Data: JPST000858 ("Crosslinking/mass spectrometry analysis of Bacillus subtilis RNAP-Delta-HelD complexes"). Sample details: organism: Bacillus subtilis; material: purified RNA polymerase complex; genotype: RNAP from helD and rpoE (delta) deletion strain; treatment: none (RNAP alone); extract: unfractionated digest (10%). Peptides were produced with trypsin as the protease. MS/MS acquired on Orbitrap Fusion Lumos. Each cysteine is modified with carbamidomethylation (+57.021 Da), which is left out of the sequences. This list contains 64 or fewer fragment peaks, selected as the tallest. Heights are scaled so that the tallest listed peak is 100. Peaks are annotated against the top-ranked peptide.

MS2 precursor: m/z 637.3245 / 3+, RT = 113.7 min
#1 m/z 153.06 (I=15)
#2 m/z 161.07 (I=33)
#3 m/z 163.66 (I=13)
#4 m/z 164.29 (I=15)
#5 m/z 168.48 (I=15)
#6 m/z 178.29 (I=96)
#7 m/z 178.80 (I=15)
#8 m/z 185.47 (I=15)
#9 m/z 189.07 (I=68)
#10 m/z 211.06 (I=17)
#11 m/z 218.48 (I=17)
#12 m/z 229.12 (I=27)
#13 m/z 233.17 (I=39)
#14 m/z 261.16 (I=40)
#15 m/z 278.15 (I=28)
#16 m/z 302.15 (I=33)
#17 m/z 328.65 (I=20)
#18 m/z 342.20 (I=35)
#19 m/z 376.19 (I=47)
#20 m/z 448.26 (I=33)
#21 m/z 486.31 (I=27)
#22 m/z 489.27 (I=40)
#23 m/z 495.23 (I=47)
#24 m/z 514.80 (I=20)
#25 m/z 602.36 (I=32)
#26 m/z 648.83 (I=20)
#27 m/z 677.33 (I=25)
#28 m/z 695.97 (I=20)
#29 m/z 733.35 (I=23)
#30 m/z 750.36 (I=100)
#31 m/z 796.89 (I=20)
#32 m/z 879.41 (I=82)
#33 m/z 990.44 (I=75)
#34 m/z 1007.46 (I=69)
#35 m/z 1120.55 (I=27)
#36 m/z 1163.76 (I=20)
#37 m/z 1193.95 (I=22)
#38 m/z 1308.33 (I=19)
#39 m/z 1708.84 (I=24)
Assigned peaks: y2 +MK = 278.15, y4 +GL = 448.26, y7 +GNM = 750.36, y8 +E = 879.41, y9 +Q = 1007.46, y10 +I = 1120.55, b2 +GM = 189.07, b3 +L = 302.15, b6 +FLD = 677.33, y9-NH3 = 990.44, y9-H2O²⁺ = 495.23, a2 = 161.07, internal LD = 229.12, internal LF-CO = 233.17, internal LF = 261.16, internal LDL = 342.20, internal FLD = 376.19, internal LFLD = 489.27
Sequences that fit: {"GMLFLDLIQEGNMGLMK": "secure"}
PTMs: none | Chemical formula: C84H140N20O24S3 | Share of listed intensity explained: 64% | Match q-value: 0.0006 | Residues the ladder does not order: G1-M2, F4-D6, G11-M13, G14-L15, M16-K17